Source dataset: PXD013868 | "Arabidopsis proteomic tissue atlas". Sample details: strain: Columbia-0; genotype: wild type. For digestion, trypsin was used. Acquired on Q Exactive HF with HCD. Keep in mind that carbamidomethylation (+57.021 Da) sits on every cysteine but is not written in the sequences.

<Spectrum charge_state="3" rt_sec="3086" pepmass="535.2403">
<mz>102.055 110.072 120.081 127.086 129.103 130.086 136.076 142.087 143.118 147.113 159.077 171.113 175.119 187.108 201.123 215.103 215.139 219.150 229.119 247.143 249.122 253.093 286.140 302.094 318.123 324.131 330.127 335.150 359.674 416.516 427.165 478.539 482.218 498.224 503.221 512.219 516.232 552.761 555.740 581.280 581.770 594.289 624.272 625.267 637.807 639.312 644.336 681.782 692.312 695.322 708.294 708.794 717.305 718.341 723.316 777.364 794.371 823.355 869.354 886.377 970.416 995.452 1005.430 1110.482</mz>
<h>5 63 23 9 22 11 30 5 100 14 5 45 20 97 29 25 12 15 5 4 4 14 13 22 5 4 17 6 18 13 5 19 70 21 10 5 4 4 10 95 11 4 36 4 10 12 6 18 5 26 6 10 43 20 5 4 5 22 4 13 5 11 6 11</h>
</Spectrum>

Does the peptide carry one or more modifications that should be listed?
No, there is none to report.

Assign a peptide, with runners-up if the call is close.
GLADHDNYHVFCR (99%)

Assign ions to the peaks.
immonium H: 110.072
immonium F: 120.081
immonium Y: 136.076
a2: 143.118
b2: 171.113
y1: 175.119
internal VF-CO: 219.150
internal VF: 247.143
internal DH: 253.093
y2-NH3: 318.123
internal ADH: 324.131
y2: 335.150
y5^2: 359.674
y11^3: 478.539
y3: 482.218
y7^2: 498.224
b9-H2O^2: 503.221
b9^2: 512.219
y12^3: 516.232
y8^2: 555.740
y4: 581.280
y9^2: 624.272
y10^2: 681.782
y11-H2O^2: 708.294
y11-NH3^2: 708.794
y11^2: 717.305
y5: 718.341
b7: 723.316
b8-NH3: 869.354
b8: 886.377
y7: 995.452
b9-H2O: 1005.430
y8: 1110.482